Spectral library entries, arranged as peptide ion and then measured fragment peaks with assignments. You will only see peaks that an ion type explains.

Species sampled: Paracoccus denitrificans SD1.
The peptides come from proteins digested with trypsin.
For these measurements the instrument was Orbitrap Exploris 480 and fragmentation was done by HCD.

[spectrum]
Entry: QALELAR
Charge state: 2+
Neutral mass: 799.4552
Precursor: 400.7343
(84.045; 86) "Imm-E-H2O"
(86.097; 1000) "Imm-L/I"
(101.071; 109) "a1"
(102.055; 100) "Imm-E"
(112.087; 24) "Imm-R-NH3"
(157.134; 46) "internal-AL-CO"
(158.092; 47) "y1-NH3"
(172.108; 118) "a2"
(175.119; 259) "y1"
(182.093; 200) "b2-H2O"
(183.077; 56) "b2-NH3"
(185.129; 24) "internal-AL"
(200.103; 67) "b2"
(215.139; 63) "internal-LE-CO"
(229.131; 44) "y2-NH3"
(243.134; 108) "internal-LE"
(246.156; 182) "y2"
(295.177; 30) "b3-H2O"
(296.160; 82) "b3-NH3"
(301.189; 29) "y5++"
(313.187; 11) "b3"
(342.216; 27) "y3-NH3"
(359.240; 394) "y3"
(391.729; 836) "precursor-H2O++"
(424.219; 29) "b4-H2O"
(425.204; 28) "b4-NH3"
(470.273; 94) "y4-H2O"
(488.283; 358) "y4"
(537.304; 21) "b5-H2O"
(601.367; 350) "y5"
(608.344; 11) "b6-H2O"
(672.404; 80) "y6"
Conf.: 99%